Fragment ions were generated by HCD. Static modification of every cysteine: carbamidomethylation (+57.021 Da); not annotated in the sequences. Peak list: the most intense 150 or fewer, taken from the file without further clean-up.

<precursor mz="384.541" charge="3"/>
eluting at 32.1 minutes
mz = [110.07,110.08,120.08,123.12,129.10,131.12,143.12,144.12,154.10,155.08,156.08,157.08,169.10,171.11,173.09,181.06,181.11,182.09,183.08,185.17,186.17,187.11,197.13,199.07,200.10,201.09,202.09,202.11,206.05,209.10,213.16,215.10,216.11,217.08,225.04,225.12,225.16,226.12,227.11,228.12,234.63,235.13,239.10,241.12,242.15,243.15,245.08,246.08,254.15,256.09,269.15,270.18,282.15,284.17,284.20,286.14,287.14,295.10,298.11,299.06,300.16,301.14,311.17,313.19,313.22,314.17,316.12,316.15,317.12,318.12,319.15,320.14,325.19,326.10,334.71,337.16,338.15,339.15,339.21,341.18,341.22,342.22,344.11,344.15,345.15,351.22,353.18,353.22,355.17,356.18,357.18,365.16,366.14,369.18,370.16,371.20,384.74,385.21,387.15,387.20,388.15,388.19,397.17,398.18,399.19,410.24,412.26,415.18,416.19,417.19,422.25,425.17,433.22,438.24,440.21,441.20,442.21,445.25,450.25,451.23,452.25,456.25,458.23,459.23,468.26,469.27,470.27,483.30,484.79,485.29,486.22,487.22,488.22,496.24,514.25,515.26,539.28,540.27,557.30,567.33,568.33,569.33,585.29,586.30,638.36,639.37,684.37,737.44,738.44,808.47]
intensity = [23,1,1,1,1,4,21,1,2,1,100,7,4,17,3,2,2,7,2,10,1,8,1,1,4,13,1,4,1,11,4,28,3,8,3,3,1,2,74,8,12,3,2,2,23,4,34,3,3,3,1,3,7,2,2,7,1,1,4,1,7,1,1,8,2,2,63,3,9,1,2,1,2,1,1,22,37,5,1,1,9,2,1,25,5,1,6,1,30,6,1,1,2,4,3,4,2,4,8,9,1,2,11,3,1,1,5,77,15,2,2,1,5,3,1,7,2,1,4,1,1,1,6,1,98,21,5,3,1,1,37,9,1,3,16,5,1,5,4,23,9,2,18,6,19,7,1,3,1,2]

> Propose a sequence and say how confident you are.
VDEAVAVLQAH (very high)

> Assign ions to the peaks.
156.08 y1; 227.11 y2; 355.17 y3; 468.26 y4; 234.63 y4^2; 567.33 y5; 284.17 y5^2; 638.36 y6; 737.44 y7; 808.47 y8; 215.10 b2; 344.15 b3; 415.18 b4; 514.25 b5; 585.29 b6; 684.37 b7; 209.10 y2-H2O; 337.16 y3-H2O; 338.15 y3-NH3; 450.25 y4-H2O; 451.23 y4-NH3; 226.12 y4-NH3^2; 311.17 y6-NH3^2; 397.17 b4-H2O; 496.24 b5-H2O; 187.11 a2; 316.15 a3; 557.30 a6; 143.12 int(AV-CO); 171.11 int(AV); 173.09 int(EA-CO); 183.08 int(EA-H2O); 185.17 int(VL-CO); 200.10 int(QA); 201.09 int(EA); 213.16 int(VL); 217.08 int(DE-CO); 242.15 int(LQ); 245.08 int(DE); 270.18 int(VAV); 282.15 int(EAV-H2O); 284.20 int(AVL); 298.11 int(DEA-H2O); 300.16 int(EAV); 313.19 int(LQA); 316.12 int(DEA); 341.22 int(VLQ); 412.26 int(AVLQ); 110.07 immonium H; 144.12 int(AV-CO) iso1; 157.08 y1 iso1; 186.17 int(VL-CO) iso1; 202.09 int(EA) iso1; 216.11 b2 iso1; 228.12 y2 iso1; 235.13 y4^2 iso1; 246.08 int(DE) iso1; 317.12 int(DEA) iso1; 318.12 int(DEA) iso2; 339.15 y3-NH3 iso1; 342.22 int(VLQ) iso1; 345.15 b3 iso1; 356.18 y3 iso1; 357.18 y3 iso2; 416.19 b4 iso1; 417.19 b4 iso2; 515.26 b5 iso1; 568.33 y5 iso1; 569.33 y5 iso2; 586.30 b6 iso1; 639.37 y6 iso1; 738.44 y7 iso1

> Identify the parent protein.
Polyadenylate-binding protein 1 (PABPC1, P11940), residues 607 to 617; it is shared, with other genes numbering 2.

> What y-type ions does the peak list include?
y1, y2, y3, y4, y5, y6, y7 and y8.

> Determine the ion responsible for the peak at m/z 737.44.
You are looking at y7 at m/z 737.44, which corresponds to the last 7 residues (VAVLQAH), charge 1+.

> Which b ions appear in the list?
b2, b3, b4, b5, b6 and b7.